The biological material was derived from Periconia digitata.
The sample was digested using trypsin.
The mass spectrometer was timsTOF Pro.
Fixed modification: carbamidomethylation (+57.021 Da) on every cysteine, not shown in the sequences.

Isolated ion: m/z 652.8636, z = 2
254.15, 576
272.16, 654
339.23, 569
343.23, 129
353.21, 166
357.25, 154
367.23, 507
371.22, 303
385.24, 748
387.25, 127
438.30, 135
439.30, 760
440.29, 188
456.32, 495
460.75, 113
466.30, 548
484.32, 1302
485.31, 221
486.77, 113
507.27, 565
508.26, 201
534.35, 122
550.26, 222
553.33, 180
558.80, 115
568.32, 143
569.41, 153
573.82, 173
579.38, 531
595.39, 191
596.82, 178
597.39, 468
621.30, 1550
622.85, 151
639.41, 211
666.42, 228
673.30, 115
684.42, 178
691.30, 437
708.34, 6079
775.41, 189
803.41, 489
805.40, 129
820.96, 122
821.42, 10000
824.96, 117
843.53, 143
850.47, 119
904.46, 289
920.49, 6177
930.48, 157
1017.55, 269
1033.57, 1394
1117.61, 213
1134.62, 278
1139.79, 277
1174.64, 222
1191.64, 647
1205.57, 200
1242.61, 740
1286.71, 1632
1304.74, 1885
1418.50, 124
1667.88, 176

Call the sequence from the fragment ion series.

The precursor at m/z 652.8636 with charge 2+ has a neutral mass of 1303.713 Da.

y ladder, read from the C-terminal end, beginning with water plus a proton (19.018):
y? 507.27: +488.25 = a gap of unknown composition
y? 621.30: +114.03 = N
y? 708.34: +87.04 = S
y? 821.42: +113.08 = L/I
y? 920.49: +99.07 = V
y? 1033.57: +113.08 = L/I
y? 1134.62: +101.05 = T
y? 1191.64: +57.02 = G
Remainder from the last y ion to MH+: 113.08 = L/I

b series, read from the N-terminus, beginning at a proton (1.007):
b? 272.16: +271.15 = a gap of unknown composition
b? 385.24: +113.08 = L/I
b? 484.32: +99.08 = V
b? 597.39: +113.07 = L/I
b? 684.42: +87.03 = S

Reading, N- to C-terminus: LGTLVLSN<488.25> (unresolved stretches are given as masses). I and L are not distinguished.

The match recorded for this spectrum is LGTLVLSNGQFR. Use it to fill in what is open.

The gap of 488.25 is GQFR, calculated 488.250.
Whole peptide: calculated 1303.725 Da, measured 1303.713.

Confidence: 0.99
Explained peaks:
507.27,y4
621.30,y5
708.34,y6
821.42,y7
920.49,y8
460.75,y8++
1033.57,y9
1134.62,y10
1191.64,y11
272.16,b3
385.24,b4
484.32,b5
597.39,b6
684.42,b7
691.30,y6-NH3
803.41,y7-H2O
1117.61,y10-NH3
558.80,y10-H2O++
1174.64,y11-NH3
254.15,b3-H2O
367.23,b4-H2O
466.30,b5-H2O
579.38,b6-H2O
666.42,b7-H2O
357.25,a4
456.32,a5